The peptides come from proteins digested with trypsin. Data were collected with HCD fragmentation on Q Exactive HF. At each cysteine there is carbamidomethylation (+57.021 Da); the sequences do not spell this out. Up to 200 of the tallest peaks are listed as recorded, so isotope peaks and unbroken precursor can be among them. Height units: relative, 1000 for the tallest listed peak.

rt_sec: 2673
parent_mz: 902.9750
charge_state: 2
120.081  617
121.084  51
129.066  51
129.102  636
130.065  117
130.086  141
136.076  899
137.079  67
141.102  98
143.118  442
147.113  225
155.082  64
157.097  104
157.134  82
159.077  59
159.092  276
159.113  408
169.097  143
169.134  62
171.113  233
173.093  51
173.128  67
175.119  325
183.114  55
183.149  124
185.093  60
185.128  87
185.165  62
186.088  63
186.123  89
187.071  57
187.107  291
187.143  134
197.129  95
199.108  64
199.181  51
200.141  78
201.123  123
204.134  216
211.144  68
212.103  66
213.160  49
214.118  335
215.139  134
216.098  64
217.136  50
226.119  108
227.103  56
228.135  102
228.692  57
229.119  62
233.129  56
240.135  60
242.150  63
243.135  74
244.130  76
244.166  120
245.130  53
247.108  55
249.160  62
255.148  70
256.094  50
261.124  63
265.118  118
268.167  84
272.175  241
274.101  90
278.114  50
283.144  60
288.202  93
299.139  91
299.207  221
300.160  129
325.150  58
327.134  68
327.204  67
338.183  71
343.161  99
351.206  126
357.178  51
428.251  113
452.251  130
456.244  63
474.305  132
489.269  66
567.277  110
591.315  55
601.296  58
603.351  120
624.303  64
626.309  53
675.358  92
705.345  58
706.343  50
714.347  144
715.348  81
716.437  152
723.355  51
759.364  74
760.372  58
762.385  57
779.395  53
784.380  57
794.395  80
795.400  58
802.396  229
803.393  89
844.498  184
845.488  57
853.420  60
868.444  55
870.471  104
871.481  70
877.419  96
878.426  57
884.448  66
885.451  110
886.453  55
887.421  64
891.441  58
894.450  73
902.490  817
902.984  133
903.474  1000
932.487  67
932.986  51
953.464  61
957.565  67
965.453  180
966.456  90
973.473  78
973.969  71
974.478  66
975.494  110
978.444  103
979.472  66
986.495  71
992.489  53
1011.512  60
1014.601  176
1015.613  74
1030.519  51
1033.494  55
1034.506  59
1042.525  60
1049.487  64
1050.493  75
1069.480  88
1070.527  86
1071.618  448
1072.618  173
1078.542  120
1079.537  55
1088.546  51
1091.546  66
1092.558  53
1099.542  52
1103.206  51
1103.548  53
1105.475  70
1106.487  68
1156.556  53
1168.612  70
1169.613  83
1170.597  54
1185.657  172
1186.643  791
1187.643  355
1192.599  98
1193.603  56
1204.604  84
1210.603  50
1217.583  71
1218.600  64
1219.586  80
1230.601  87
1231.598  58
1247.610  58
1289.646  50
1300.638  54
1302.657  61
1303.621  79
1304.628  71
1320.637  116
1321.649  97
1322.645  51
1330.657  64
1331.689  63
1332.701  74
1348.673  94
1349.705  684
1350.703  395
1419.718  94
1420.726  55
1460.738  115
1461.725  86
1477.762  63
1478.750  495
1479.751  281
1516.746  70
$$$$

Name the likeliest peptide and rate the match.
{"GVGIEYN[+0.9840]GGLQLESVLR": "confident"}

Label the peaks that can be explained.
129.10: a2+ | 136.08: Imm-Y | 137.08: Imm-Y M+1 | 157.10: b2+ | 175.12: y1+ | 186.12: a3+ | 214.12: b3+ | 228.14: int(GGL) | 288.20: y2+ | 299.21: a4+ | 327.20: b4+ | 343.16: int(N[+0.9840]GGL) | 428.25: a5+ | 456.24: b5+ | 474.31: y4+ | 601.30: b6-H2O+ | 603.35: y5+ | 675.36: y12++ | 716.44: y6+ | 844.50: y7+ | 894.45: parent-NH3++ | 957.57: y8+ | 1014.60: y9+ | 1015.61: y9+ M+1 | 1071.62: y10+ | 1072.62: y10+ M+1 | 1168.61: y11-H2O+ | 1169.61: y11-NH3+ | 1186.64: y11+ | 1187.64: y11+ M+1 | 1331.69: y12-H2O+ | 1332.70: y12-NH3+ | 1349.71: y12+ | 1350.70: y12+ M+1 | 1460.74: y13-H2O+ | 1478.75: y13+ | 1479.75: y13+ M+1

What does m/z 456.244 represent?
It is b5+ at m/z 456.244: the first 5 residues (GVGIE), charge 1+.

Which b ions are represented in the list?
b2, b3, b4 and b5.